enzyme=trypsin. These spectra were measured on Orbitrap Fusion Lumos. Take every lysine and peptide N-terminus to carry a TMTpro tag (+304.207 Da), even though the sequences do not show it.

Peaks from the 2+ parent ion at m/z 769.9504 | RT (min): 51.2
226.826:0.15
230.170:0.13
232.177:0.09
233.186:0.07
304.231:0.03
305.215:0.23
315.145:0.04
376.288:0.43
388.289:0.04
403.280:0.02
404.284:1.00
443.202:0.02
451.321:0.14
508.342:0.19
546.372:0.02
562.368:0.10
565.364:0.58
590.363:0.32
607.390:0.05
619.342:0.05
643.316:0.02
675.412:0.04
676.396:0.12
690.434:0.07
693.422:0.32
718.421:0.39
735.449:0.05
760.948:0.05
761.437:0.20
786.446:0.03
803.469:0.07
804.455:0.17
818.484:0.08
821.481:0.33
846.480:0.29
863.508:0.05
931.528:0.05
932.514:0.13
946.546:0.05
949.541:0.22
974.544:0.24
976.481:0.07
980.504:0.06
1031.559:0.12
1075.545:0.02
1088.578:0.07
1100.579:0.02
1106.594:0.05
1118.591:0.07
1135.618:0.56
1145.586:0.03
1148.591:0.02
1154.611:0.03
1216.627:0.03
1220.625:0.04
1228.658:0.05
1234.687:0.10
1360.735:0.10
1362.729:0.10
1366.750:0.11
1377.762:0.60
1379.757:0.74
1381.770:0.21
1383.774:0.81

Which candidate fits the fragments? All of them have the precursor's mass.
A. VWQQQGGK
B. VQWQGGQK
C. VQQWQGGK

Candidate A: VWQQQGGK.

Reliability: 0.99
Peak assignments: intact tag (305.215), internal WQ (315.145), a1 (376.288), b1 (404.284), internal WQQ (443.202), y1 (451.321), y2 (508.342), a2 (562.368), y3 (565.364), b2 (590.363), y4-18 (675.412), y4-17 (676.396), y4 (693.422), b3 (718.421), parent-18^2 (760.948), parent-17^2 (761.437), y5-17 (804.455), a4 (818.484), y5 (821.481), b4 (846.480), y6-17 (932.514), a5 (946.546), y6 (949.541), b5 (974.544), b6 (1031.559), b7 (1088.578), y7-17 (1118.591), y7 (1135.618)